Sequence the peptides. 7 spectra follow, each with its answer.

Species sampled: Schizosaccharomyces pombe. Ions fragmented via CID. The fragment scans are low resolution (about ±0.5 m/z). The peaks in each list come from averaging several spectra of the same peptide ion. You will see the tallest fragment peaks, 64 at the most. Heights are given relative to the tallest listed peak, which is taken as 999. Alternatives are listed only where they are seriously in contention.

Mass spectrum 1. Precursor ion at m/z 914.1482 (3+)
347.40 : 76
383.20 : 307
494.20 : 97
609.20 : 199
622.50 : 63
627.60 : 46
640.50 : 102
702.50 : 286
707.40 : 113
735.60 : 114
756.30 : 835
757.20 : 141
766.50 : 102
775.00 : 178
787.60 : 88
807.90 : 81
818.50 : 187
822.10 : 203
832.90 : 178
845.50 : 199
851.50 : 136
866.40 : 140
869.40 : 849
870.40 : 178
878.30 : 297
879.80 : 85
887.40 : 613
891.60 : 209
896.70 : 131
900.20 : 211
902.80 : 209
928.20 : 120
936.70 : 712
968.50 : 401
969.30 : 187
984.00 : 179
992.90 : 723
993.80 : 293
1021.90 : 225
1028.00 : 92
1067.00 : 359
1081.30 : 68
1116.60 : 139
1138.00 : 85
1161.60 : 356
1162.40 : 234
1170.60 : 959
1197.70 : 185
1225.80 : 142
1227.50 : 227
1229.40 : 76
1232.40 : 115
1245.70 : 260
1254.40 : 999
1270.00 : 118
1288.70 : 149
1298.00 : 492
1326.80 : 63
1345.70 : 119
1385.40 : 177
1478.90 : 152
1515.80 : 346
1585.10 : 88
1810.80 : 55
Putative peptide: WTLPSLFQTSALGLSGLVIM[Oxidation]DM[Oxidation]LSK
Reliability: 0.99
Other contenders: -
Modifications: oxidation on M20 and oxidation on M22 | Calculated mass: 2739.4227 Da | Share of listed intensity explained: 65% | Bond coverage: 15 of 24 | Stretches of unproven order: W1-T2, P4-L6, Q8-S10, A11-L12, G13-L14, S15-L17
Peak assignments: y3+ = 347.40, b3-H2O+ = 383.20, y4+ = 494.20, y5+ = 609.20, y6+ = 756.30, y6+ 13C = 757.20, b7+ = 845.50, y7+ = 869.40, y7+ 13C = 870.40, b17++ = 887.40, b18++ = 936.70, y8+ = 968.50, b19-H2O++ = 984.00, b19++ = 992.90, y19++ = 1021.90, b20++ = 1067.00, b10+ = 1161.60, b10+ 13C = 1162.40, y22++ = 1170.60, b22++ = 1197.70, y23++ = 1227.50, b23++ = 1254.40, b24-H2O++ = 1288.70, b24++ = 1298.00, b12+ = 1345.70, b14+ = 1515.80

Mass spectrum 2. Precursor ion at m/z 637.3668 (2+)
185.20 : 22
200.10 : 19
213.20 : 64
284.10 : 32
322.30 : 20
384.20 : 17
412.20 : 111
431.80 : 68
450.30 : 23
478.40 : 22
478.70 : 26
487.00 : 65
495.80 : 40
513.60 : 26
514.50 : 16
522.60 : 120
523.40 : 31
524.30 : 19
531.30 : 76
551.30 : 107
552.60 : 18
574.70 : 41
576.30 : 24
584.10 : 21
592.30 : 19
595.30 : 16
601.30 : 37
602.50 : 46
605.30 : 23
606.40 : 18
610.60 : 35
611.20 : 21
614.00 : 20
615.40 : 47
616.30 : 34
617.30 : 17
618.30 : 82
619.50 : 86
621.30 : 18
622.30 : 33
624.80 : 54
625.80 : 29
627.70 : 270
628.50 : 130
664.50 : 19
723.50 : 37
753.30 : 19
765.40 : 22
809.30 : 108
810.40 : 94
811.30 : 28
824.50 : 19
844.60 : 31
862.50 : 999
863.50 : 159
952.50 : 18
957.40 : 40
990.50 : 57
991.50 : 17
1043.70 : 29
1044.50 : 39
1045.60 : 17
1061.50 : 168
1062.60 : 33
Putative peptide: VIAQPTLTQFR
Reliability: 0.99
Other contenders: -
Modifications: none | Calculated mass: 1272.7190 Da | Share of listed intensity explained: 53% | Bond coverage: 7 of 10 | Stretches of unproven order: V1-I2, T6-L7, F10-R11
Peak assignments: a2+ = 185.20, b2+ = 213.20, b3+ = 284.10, y2+ = 322.30, b4+ = 412.20, y7++ = 431.80, y3+ = 450.30, y8++ = 495.80, y9++ = 531.30, y4+ = 551.30, b7+ = 723.50, y6+ = 765.40, b8+ = 824.50, y7+ = 862.50, y7+ 13C = 863.50, y8+ = 990.50, y8+ 13C = 991.50, y9-NH3+ = 1044.50, y9-NH3+ 13C = 1045.60, y9+ = 1061.50, y9+ 13C = 1062.60

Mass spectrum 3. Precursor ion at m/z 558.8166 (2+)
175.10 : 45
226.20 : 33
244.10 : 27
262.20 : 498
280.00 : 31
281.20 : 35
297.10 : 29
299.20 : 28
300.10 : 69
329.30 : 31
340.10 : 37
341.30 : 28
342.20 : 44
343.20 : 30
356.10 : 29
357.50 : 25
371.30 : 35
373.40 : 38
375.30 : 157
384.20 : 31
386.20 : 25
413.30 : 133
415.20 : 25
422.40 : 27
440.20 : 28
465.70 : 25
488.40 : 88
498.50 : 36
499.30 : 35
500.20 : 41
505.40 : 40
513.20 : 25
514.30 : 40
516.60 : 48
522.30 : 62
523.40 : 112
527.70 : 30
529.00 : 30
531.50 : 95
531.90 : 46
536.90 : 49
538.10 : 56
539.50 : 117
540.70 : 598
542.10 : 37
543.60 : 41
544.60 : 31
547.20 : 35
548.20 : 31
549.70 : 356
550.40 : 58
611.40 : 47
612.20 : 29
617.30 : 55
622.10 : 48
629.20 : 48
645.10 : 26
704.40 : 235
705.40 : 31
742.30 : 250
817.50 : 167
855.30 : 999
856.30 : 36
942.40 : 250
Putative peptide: SVLVDDILSR
Reliability: 0.99
Other contenders: -
Modifications: none | Calculated mass: 1115.6186 Da | Share of listed intensity explained: 51% | Bond coverage: 6 of 9 | Stretches of unproven order: S1-L3, V4-D5
Peak assignments: y1+ = 175.10, y2-H2O+ = 244.10, y2+ = 262.20, b3+ = 300.10, y3+ = 375.30, y4+ = 488.40, b5+ = 514.30, parent-H2O++ = 549.70, b6+ = 629.20, b7+ = 742.30, y7+ = 817.50, b8+ = 855.30, b8+ 13C = 856.30, b9+ = 942.40

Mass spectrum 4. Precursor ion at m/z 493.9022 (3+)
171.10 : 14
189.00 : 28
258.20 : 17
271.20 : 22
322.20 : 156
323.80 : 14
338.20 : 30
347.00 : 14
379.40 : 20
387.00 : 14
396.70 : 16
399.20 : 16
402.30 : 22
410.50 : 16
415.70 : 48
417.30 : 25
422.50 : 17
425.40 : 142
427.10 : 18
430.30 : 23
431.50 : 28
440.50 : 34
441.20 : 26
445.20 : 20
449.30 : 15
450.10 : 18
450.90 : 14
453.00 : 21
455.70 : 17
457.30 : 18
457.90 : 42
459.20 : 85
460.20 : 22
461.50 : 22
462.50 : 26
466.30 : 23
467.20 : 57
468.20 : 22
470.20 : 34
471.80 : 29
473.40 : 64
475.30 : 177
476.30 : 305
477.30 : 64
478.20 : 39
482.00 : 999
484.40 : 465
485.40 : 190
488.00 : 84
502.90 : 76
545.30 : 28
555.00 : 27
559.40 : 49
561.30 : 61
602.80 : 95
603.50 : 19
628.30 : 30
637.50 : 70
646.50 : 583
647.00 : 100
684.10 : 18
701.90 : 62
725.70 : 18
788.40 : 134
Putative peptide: STSSLSSPSHSTSSK
Reliability: 0.99
Other contenders: -
Modifications: none | Calculated mass: 1478.6849 Da | Share of listed intensity explained: 31% | Bond coverage: 5 of 14 | Stretches of unproven order: S1-T2, P8-K15
Peak assignments: b2+ = 189.00, y8++ = 415.70, y13-H2O+++ = 425.40, b5+ = 476.30, b5+ 13C = 477.30, parent-H2O+++ = 488.00, y10++ = 502.90, b6-H2O+ = 545.30, y11++ = 559.40, y12++ = 602.80, y6-H2O+ = 628.30, y13++ or y6+ = 646.50

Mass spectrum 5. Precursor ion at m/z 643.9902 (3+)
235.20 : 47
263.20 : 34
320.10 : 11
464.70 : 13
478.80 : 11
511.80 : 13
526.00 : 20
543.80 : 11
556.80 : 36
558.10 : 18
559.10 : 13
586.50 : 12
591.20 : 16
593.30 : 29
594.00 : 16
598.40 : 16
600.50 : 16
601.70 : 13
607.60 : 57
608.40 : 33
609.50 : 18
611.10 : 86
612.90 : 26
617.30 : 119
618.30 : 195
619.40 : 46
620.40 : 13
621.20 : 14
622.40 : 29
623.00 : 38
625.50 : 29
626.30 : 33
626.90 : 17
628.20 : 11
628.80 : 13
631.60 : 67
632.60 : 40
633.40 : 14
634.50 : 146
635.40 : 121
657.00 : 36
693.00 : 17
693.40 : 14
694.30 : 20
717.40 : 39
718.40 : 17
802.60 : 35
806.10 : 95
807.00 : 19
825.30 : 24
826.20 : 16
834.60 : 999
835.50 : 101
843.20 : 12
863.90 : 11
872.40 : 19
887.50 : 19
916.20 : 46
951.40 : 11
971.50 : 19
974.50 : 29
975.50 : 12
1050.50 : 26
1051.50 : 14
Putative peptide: VYGPEC[Carbamidomethyl]HISGIVPM[Oxidation]GLGK
Reliability: 0.99
Other contenders: -
Modifications: carbamidomethylation on C6 and oxidation on M14 | Calculated mass: 1928.9488 Da | Share of listed intensity explained: 57% | Bond coverage: 7 of 17 | Stretches of unproven order: P4-C6, H7-I8, S9-I11, P13-K18
Peak assignments: a2+ = 235.20, b2+ = 263.20, y16+++ = 556.80, b11++ = 607.60, y17+++ = 611.10, y12++ = 612.90, y6+ = 618.30, y6+ 13C = 619.40, b12++ = 657.00, y7+ = 717.40, y7+ 13C = 718.40, y15++ = 806.10, y16++ = 834.60, y17++ = 916.20, y10+ = 974.50, y10+ 13C = 975.50

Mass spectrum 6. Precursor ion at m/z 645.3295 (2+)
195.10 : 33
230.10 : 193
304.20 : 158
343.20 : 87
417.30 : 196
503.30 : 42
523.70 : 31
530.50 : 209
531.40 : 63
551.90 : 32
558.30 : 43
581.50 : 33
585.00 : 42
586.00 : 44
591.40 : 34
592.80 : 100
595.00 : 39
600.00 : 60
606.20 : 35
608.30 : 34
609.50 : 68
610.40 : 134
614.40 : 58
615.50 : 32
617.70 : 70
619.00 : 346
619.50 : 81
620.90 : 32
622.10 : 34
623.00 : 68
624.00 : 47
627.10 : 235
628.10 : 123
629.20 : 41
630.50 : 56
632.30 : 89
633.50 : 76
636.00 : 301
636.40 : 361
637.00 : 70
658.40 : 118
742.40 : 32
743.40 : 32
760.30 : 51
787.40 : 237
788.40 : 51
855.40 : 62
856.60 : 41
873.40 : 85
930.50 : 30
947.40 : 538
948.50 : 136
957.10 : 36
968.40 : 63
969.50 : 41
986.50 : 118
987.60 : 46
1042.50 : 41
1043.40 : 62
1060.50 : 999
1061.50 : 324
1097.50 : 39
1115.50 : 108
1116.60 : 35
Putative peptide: TQLC[Carbamidomethyl]EQLLER
Reliability: 0.99
Other contenders: -
Modifications: carbamidomethylation on C4 | Calculated mass: 1288.6445 Da | Share of listed intensity explained: 65% | Bond coverage: 9 of 9 | Stretches of unproven order: none
Peak assignments: b2+ = 230.10, y2+ = 304.20, b3+ = 343.20, y3+ = 417.30, b4+ = 503.30, y4+ or y8++ = 530.50, y9++ = 595.00, b5-H2O+ = 614.40, b5+ = 632.30, parent-H2O++ = 636.40, y5+ = 658.40, b6-H2O+ = 742.40, b6-NH3+ = 743.40, b6+ = 760.30, y6+ = 787.40, y6+ 13C = 788.40, b7-H2O+ = 855.40, b7-H2O+ 13C = 856.60, b7+ = 873.40, y7-NH3+ = 930.50, y7+ = 947.40, y7+ 13C = 948.50, b8-H2O+ = 968.40, b8+ = 986.50, b8+ 13C = 987.60, y8-H2O+ = 1042.50, y8+ = 1060.50, y8+ 13C = 1061.50, b9-H2O+ = 1097.50, b9+ = 1115.50, b9+ 13C = 1116.60

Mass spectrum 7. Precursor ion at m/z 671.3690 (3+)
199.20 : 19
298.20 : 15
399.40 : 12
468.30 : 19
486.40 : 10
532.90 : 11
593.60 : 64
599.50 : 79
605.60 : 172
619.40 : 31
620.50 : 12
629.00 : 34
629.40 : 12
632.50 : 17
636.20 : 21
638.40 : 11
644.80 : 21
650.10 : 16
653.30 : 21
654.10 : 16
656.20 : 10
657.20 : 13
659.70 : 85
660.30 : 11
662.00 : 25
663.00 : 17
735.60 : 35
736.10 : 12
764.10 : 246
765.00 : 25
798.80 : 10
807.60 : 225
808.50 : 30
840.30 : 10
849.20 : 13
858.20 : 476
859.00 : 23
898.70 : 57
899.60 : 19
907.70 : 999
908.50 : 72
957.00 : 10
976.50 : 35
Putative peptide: VVVTSGNVNDLVLHYLNR
Reliability: 0.90
Other contenders: -
Modifications: none | Calculated mass: 2011.0851 Da | Share of listed intensity explained: 73% | Bond coverage: 6 of 17 | Stretches of unproven order: N7-V8, N9-R18
Peak assignments: y16+++ = 605.60, y10++ = 629.00, y12++ = 735.60, y13++ = 764.10, y14++ = 807.60, y15++ = 858.20, y16-H2O++ = 898.70, y16++ = 907.70